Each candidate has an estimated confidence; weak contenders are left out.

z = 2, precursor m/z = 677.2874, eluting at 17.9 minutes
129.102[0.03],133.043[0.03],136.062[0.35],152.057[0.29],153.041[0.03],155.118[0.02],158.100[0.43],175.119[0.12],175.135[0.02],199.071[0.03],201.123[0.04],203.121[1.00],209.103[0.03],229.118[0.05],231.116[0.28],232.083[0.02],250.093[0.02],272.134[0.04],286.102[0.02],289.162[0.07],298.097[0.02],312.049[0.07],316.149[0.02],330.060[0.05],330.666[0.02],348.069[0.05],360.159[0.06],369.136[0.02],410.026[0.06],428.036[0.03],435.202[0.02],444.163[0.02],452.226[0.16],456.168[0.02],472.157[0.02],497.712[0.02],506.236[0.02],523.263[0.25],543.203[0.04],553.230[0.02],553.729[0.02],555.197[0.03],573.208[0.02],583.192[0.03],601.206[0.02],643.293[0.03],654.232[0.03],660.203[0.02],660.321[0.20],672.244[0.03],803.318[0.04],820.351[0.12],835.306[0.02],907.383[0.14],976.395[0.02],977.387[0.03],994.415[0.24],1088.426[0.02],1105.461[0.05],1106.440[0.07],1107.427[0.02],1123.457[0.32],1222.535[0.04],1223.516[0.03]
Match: MVESSC[+57.0215]HAYNR
Estimated probability: 0.99
Alternative assignments: none found
Modifications: carbamidomethylation on C6
Theoretical neutral mass: 1352.5602 Da
Error: +0.1 ppm
Bond coverage: 10 of 10
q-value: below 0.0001
From protein: Formate acetyltransferase (pflB, B4EV98)
Residues whose order the peaks leave open: none
Ions assigned:
imm(C(cam)) 133.043
y1 175.119
VE-28 internal 201.123
a2 203.121
HA internal 209.103
VE internal 229.118
b2 231.116
y2-17 272.134
y2 289.162
C[+57.0215]H internal 298.097
VES internal 316.149
y5^2+ 330.666
b3 360.159
C[+57.0215]HA internal 369.136
y3-17 435.202
y3 452.226
SC[+57.0215]HA internal 456.168
y8^2+ 497.712
y4-17 506.236
y4 523.263
y9-18^2+ 553.230
y9-18^2+ iso1 553.729
y5-17 643.293
y5 660.321
y6-17 803.318
y6 820.351
y7 907.383
y8-17 977.387
y8 994.415
y9-17 1106.440
y9 1123.457
y10 1222.535

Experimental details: Species in the dataset: Candida albicans and Proteus mirabilis HI4320. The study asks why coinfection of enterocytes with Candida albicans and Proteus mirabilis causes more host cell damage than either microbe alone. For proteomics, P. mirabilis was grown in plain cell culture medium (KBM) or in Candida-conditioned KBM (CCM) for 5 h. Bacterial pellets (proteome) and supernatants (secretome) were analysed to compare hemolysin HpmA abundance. Conditions of this sample: strain: HI4320; medium: KBM cell culture medium; treatment: none (unconditioned medium); time: 5 h. Enzyme used for proteolysis: trypsin. Measured on Q Exactive HF.